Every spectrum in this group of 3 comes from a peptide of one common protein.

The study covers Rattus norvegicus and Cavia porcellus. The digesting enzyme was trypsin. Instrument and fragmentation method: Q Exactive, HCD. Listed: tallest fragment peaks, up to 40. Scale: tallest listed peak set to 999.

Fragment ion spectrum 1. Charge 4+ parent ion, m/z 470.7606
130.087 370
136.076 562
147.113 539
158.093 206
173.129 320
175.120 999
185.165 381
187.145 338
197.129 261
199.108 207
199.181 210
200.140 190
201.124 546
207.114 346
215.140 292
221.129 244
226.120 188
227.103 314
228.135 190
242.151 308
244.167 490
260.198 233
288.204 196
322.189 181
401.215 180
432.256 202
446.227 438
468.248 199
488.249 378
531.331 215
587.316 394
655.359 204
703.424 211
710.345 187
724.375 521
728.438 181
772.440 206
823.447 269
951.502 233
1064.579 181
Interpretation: VTFKNPELQVHVSPER
Posterior probability: 99%
Peaks accounted for:
- y_1-NH3, 158.093
- a_2, 173.129
- y_1, 175.120
- b_2, 201.124
- y_3, 401.215
- int PELQ, 468.248
- y_4, 488.249
- y_5, 587.316
- y_6, 724.375
- y_7, 823.447
- y_8, 951.502
- y_9, 1064.579

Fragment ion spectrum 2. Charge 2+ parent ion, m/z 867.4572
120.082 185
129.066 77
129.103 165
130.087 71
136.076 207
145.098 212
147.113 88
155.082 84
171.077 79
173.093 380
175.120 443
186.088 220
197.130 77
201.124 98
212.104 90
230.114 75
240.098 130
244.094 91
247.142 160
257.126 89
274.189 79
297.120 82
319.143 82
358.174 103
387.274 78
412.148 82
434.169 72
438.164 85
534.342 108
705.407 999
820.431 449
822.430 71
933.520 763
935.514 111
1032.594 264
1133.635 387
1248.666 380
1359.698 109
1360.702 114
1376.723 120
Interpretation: TAGQQDTVLDGNFIVR
Posterior probability: 99%
Peaks accounted for:
- imm F, 120.082
- int AG, 129.066
- a_2, 145.098
- b_2-H2O, 155.082
- b_2, 173.093
- y_1, 175.120
- int GQ, 186.088
- int TV, 201.124
- b_3-H2O, 212.104
- b_3, 230.114
- int QD, 244.094
- int QQ, 257.126
- y_2, 274.189
- int GNF, 319.143
- b_4, 358.174
- y_3, 387.274
- int DGNF, 434.169
- y_4, 534.342
- y_6, 705.407
- y_7, 820.431
- y_8, 933.520
- y_9, 1032.594
- y_10, 1133.635
- y_11, 1248.666
- y_12-NH3, 1359.698
- y_12-NH3 13C, 1360.702
- y_12, 1376.723

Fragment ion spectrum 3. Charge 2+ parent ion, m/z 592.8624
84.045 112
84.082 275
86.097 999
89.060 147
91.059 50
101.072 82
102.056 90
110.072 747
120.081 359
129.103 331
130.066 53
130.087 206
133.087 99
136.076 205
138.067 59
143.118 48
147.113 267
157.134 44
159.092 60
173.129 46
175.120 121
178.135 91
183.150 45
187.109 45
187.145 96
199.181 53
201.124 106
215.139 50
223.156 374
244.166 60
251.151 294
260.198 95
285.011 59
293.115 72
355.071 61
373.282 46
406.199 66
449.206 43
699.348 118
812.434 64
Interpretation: HLGVYELLLK
Posterior probability: 99%
Peaks accounted for:
- imm E-H2O, 84.045
- imm K-NH3, 84.082
- imm L/I, 86.097
- imm E, 102.056
- imm H, 110.072
- y_1-H2O, 129.103
- y_1-NH3, 130.087
- imm Y, 136.076
- y_1, 147.113
- a_2, 223.156
- b_2, 251.151
- y_2, 260.198
- int YE, 293.115
- y_3, 373.282
- int YEL, 406.199
- int GVYE, 449.206
- b_6, 699.348
- b_7, 812.434

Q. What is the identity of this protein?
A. Inter-alpha-trypsin inhibitor heavy chain 4 (ITIH4, H0UTK9, Cavia porcellus).

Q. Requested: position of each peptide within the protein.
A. HLGVYELLLK (145-154), TAGQQDTVLDGNFIVR (217-232), VTFKNPELQVHVSPER (757-772).

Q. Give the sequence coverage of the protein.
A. The protein has 899 residues and they cover 42 of them (5%).